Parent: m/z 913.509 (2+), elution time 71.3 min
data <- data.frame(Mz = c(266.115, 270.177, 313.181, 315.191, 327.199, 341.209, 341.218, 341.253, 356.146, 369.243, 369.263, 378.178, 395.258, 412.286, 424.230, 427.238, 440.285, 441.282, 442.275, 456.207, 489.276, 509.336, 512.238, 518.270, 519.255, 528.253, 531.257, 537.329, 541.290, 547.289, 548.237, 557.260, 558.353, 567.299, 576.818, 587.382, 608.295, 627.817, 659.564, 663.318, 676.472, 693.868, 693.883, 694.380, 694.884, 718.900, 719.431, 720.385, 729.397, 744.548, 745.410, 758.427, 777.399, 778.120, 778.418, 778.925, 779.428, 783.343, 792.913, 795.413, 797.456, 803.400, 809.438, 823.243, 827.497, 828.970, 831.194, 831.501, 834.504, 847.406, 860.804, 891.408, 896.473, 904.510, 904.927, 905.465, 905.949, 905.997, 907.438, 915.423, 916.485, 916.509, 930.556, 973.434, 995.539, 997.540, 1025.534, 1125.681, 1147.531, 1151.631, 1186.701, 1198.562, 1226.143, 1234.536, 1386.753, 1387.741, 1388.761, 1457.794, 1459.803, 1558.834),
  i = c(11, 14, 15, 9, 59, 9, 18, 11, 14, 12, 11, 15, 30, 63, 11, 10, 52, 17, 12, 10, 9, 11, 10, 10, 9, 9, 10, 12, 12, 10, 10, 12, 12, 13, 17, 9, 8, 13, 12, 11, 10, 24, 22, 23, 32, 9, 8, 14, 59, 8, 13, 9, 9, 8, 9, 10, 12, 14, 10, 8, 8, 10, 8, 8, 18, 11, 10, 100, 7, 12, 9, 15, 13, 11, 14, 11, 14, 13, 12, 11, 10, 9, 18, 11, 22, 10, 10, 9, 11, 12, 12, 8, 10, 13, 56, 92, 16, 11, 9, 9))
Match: IGVVAPEETVPFVVTLR (prob. 0.99)
Modifications: none | Chemical formula: C85H140N20O24 | Calculated monoisotopic mass: 1825.0349 Da | Matched intensity: 41% | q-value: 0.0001
Fragment assignments: 270.177 [b3]; 327.199 [internal-GVVA]; 341.253 [a4]; 369.243 [b4]; 412.286 [a5]; 440.285 [b5]; 537.329 [b6]; 587.382 [y5]; 693.883 [y12++]; 694.380 [y12++ isotope]; 694.884 [y12++ 2nd isotope]; 720.385 [y13-H2O++]; 729.397 [y13++]; 777.399 [b8-H2O]; 778.925 [y14++]; 779.428 [y14++ isotope]; 795.413 [b8]; 831.501 [y7]; 896.473 [b9]; 904.510 [prec-H2O++]; 930.556 [y8]; 995.539 [b10]; 1386.753 [y12]; 1457.794 [y13]

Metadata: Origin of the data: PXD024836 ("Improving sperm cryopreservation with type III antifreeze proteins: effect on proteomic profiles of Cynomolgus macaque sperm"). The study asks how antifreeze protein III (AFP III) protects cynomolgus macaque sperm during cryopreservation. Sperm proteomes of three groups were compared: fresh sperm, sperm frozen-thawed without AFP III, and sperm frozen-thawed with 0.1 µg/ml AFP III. Recorded for this sample: organism: Macaca fascicularis; material: sperm. The digestion used trypsin. Recorded on timsTOF Pro.